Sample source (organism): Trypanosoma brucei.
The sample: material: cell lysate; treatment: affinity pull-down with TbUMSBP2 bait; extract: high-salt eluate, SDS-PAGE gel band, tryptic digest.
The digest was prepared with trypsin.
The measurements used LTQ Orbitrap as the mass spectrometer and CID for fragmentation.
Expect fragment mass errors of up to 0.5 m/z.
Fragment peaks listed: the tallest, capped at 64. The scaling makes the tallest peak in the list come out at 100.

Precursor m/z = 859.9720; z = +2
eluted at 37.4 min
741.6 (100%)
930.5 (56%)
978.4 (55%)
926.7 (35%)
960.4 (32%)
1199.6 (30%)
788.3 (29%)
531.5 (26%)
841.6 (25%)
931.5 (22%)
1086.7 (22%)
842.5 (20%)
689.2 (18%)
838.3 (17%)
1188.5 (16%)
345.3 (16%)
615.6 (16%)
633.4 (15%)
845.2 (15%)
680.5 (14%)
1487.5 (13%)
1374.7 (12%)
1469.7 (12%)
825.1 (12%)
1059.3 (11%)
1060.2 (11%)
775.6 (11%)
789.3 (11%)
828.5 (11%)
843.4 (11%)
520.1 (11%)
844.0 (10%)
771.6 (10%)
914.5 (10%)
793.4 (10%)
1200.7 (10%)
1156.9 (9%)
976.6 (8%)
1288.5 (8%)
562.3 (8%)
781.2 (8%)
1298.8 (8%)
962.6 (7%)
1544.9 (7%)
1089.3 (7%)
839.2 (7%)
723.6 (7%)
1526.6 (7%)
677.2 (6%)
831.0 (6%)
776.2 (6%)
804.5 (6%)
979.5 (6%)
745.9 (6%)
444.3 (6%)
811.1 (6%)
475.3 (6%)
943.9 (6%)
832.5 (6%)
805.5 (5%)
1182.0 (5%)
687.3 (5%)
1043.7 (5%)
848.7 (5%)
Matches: {"GTVYVLC[+57.0215]GQPLSVLGR": "99%"}
Modified residues: carbamidomethylation on C7
Molecular formula: C76H127N21O22S
Theoretical neutral mass: 1717.9185 Da
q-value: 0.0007
Protein: Uncharacterized protein (Tb05.1P6.770, Q57ZP7)
Protein's organism: Trypanosoma brucei
Measured neutral mass: 1717.929 Da
Peak identities: y3 at 345.3, y4 at 444.3, y5 at 531.5, y7 at 741.6, y9 at 926.7, y10 at 1086.7, y11 at 1199.6, y12 at 1298.8, y14^2+ at 781.2, b5 at 520.1, b6 at 633.4, b7 at 793.4, b9 at 978.4, b11 at 1188.5, b13 at 1374.7, b15 at 1544.9, y7-H2O at 723.6, b6-H2O at 615.6, b7-H2O at 775.6, b8-H2O at 832.5, b9-H2O at 960.4, b14-H2O at 1469.7, b9 isotope at 979.5, y11 isotope at 1200.7